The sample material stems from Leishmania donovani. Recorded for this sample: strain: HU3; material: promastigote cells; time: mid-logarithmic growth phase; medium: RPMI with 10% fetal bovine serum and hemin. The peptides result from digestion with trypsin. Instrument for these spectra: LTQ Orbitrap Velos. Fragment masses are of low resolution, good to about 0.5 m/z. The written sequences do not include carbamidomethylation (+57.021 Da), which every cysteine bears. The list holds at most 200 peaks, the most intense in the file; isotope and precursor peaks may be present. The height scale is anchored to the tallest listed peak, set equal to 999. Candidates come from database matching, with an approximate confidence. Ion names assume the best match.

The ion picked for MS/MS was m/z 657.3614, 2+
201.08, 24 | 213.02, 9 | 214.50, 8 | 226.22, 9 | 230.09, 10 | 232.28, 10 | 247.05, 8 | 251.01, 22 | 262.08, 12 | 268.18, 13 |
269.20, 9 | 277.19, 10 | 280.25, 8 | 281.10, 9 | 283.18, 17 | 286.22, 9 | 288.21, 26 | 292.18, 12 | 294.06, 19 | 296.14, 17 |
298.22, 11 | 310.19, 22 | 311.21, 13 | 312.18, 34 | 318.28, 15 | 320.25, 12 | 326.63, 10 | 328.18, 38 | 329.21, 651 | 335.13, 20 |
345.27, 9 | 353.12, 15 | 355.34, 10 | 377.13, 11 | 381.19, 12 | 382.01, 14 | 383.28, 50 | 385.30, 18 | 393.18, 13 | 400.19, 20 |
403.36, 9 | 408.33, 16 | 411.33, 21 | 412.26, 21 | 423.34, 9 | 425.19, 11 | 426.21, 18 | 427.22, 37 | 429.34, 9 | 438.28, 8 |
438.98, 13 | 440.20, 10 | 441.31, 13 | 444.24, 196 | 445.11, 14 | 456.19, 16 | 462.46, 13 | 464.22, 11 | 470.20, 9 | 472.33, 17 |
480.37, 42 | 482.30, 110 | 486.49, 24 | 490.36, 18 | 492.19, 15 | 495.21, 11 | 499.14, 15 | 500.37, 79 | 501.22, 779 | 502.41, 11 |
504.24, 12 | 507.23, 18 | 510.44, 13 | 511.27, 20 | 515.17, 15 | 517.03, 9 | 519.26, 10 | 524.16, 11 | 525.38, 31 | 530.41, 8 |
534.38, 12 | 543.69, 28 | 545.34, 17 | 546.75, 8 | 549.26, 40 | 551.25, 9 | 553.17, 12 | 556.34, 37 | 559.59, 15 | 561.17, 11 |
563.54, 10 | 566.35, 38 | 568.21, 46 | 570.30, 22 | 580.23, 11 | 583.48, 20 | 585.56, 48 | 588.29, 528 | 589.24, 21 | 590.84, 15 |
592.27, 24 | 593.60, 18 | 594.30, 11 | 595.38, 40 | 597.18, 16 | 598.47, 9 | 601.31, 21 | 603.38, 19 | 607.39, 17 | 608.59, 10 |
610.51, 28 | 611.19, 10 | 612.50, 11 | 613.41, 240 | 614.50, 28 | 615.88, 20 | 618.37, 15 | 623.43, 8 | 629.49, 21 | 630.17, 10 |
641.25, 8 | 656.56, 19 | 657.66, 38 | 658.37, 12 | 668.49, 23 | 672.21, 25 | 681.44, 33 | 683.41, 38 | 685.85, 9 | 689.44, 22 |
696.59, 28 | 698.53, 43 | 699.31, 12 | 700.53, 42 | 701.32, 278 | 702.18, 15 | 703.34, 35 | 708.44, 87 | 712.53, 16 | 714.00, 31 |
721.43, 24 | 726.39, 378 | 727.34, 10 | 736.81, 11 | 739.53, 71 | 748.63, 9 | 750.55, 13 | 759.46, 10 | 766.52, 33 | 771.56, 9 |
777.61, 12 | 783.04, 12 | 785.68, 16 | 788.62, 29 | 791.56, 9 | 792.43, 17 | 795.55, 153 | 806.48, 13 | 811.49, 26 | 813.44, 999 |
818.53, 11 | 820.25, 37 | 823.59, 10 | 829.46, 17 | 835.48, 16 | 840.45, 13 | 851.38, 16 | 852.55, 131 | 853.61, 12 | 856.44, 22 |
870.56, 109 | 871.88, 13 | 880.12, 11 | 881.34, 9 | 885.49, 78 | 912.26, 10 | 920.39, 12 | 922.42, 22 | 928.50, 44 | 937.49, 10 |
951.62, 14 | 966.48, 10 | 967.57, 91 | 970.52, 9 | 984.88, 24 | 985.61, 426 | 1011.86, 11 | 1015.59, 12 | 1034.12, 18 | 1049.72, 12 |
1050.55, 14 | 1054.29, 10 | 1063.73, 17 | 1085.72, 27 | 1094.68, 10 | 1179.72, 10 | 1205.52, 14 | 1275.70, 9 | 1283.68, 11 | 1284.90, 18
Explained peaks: 329.21 y3+ +PGR | 444.24 y4+ +D | 501.22 y5+ +G | 588.29 y6+ +S | 701.32 y7+ +L | 885.49 y9+ +AL | 1085.72 y11+ +VT | 328.18 b3+ +DIV | 500.37 b5+ +TA | 613.41 b6+ +L | 726.39 b7+ +L | 813.44 b8+ +S | 870.56 b9+ +G | 985.61 b10+ +D | 312.18 y3-NH3+ | 427.22 y4-NH3+ | 570.30 y6-H2O+ | 683.41 y7-H2O+ | 310.19 b3-H2O+ | 411.33 b4-H2O+ | 482.30 b5-H2O+ | 595.38 b6-H2O+ | 708.44 b7-H2O+ | 795.55 b8-H2O+ | 852.55 b9-H2O+ | 967.57 b10-H2O+ | 201.08 a2+ | 445.11 y4+ M+1 | 502.41 y5+ M+1 | 589.24 y6+ M+1 | 614.50 b6+ M+1 | 702.18 y7+ M+1 | 727.34 b7+ M+1 | 853.61 b9-H2O+ M+1
Suggested sequence: DIVTALLSGDPGR (confident, 99%)
PTMs: none
Formula: C56H96N16O20
Calculated mass: 1312.6987 Da
Error: +7.3 ppm
Bonds covered: 9 of 12
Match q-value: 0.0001
Protein's organism: Leishmania donovani